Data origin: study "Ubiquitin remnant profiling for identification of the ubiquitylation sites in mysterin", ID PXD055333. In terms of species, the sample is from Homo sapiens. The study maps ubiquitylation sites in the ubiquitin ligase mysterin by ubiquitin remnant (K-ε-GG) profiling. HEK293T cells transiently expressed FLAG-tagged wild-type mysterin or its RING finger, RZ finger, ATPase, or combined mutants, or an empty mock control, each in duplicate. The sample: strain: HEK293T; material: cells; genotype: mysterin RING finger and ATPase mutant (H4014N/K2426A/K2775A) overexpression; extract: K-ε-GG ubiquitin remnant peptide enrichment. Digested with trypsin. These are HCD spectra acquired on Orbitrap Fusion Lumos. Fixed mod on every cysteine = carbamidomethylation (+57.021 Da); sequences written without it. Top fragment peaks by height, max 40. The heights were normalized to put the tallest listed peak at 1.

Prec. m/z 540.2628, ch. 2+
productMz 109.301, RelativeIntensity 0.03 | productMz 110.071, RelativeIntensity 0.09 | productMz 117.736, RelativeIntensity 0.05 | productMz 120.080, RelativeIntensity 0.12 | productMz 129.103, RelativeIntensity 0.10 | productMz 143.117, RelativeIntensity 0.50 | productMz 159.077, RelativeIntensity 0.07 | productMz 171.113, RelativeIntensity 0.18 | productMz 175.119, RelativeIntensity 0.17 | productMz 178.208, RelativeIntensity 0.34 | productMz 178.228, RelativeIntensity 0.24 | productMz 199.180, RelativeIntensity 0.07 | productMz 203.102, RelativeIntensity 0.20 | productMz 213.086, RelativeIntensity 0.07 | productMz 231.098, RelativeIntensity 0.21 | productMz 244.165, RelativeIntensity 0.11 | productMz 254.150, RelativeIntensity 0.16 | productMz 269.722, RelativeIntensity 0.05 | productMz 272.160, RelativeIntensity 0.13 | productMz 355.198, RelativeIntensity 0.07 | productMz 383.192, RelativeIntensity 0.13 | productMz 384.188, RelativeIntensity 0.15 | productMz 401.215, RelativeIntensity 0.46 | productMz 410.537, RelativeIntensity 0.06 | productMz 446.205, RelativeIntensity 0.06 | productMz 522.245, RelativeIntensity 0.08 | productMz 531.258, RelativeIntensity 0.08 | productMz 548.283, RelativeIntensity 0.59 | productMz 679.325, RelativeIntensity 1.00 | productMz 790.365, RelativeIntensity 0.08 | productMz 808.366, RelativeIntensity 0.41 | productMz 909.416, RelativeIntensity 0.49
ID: GLTEMFPER
Confidence: secure, 99%
PTMs: none | Explained intensity: 64% | Cleavages seen: 5 of 8 | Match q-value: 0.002 | Source protein: Mitochondrial import receptor subunit TOM22 homolog (TOMM22, Q9NS69) | Location: 50-58 | Taxon: Homo sapiens | Neutral mass: 1078.511 Da | Specificity: one end was not made by the enzyme | Stretches of unproven order: G1-L2, E4-M5, P7-E8
Fragment annotation:
F immonium 120.080
a2 143.117
b2 171.113
y1 175.119
internal TE-CO 203.102
internal TE-H2O 213.086
internal TE 231.098
a3 244.165
b3-H2O 254.150
b3 272.160
b4-H2O 383.192
y3-NH3 384.188
y3 401.215
y7-H2O^2+ 446.205
precursor-H2O^2+ 531.258
y4 548.283
y6 808.366
y7 909.416